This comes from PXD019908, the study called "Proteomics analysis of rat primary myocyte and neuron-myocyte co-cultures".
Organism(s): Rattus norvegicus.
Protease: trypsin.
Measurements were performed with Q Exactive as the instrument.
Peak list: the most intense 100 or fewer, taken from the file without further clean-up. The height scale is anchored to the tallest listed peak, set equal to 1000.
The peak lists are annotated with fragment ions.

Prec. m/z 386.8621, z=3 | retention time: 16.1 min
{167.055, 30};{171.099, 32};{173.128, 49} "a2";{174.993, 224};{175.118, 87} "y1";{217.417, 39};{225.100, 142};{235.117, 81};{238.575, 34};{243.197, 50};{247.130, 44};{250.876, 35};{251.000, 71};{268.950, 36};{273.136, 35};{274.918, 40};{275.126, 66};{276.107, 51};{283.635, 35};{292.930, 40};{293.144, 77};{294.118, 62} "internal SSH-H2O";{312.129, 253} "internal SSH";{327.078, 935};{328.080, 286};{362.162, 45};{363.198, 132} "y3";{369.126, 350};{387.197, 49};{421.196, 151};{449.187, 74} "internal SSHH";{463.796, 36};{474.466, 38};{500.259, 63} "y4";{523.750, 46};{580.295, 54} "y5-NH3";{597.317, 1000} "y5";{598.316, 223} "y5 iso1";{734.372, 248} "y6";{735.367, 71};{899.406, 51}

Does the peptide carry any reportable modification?
No, none to report.

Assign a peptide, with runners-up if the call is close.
{"ISSHHPHTSR": 0.99}